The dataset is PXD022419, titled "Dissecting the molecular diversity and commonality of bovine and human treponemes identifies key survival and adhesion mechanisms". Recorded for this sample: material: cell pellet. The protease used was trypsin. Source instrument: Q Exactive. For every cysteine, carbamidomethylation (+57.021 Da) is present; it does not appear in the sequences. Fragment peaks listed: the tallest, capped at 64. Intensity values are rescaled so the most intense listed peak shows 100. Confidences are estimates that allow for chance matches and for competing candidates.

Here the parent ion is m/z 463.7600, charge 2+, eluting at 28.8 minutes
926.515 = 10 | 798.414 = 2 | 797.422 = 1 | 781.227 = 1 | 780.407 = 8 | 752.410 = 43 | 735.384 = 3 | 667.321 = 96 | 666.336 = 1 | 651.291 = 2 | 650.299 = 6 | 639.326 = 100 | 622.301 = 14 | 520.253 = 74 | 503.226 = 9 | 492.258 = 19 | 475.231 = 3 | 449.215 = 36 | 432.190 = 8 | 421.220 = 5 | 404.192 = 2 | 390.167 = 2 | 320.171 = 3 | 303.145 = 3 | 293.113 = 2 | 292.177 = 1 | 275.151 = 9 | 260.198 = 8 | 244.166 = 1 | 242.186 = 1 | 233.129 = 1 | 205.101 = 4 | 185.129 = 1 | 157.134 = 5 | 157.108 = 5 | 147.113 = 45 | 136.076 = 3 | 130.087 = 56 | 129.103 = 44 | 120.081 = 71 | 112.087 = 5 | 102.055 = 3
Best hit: RYEAFIK - 0.99
Share of listed intensity explained: 92% | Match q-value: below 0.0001 | Measured neutral mass: 925.505 Da | Residues whose order the peaks leave open: R1-Y2
Fragment assignments: y1 (147.11); y2 (260.20); b2 (320.17); b3 (449.22); b4 (520.25); b5 (667.32); b6 (780.41); y1-18 (129.10); y1-17 (130.09); y2-18 (242.19); b2-17 (303.15); b3-17 (432.19); b4-17 (503.23); b5-17 (650.30); a2 (292.18); a3 (421.22); a4 (492.26); a5 (639.33); a6 (752.41); precursor (926.52); int. YE (293.11); immonium E (102.06); immonium R-17 (112.09); immonium F (120.08); immonium Y (136.08)